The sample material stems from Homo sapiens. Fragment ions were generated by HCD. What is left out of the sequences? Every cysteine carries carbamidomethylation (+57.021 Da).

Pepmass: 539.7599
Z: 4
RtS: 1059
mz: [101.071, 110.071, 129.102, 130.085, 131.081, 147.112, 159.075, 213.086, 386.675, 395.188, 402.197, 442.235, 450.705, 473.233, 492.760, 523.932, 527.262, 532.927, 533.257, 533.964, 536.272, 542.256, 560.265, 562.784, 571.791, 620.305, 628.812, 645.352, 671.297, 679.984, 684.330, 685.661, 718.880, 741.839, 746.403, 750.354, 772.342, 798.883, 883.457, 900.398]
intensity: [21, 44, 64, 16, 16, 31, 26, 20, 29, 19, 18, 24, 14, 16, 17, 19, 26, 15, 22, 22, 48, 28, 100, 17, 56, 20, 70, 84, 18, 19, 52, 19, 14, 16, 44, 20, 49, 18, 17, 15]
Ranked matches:
- TGDKASPDQNASTHTPQSSVK (confidence 99%)
Calculated mass: 2155.0142 Da
Precursor error: -1.7 ppm
Share of listed intensity explained: 91%
Protein: Clathrin interactor 1 (CLINT1, Q14677)
Organism: Homo sapiens
Fragment matches: {"Q immonium": 101.071, "H immonium": 110.071, "y1-H2O": 129.102, "y1-NH3": 130.085, "a2": 131.081, "y1": 147.112, "b2": 159.075, "internal PD": 213.086, "b8++": 386.675, "b4": 402.197, "y8++": 442.235, "b9++": 450.705, "b5": 473.233, "y9++": 492.760, "y10-H2O++": 527.262, "y15+++": 532.927, "y15+++ iso1": 533.257, "y10++": 536.272, "b6-H2O": 542.256, "b6": 560.265, "y11-H2O++": 562.784, "y11++": 571.791, "y12-NH3++": 620.305, "y12++": 628.812, "y6": 645.352, "y13-NH3++": 684.330, "y20+++": 685.661, "y14-NH3++": 741.839, "y7": 746.403, "y14++": 750.354, "b8": 772.342, "y15++": 798.883, "y8": 883.457, "b9": 900.398}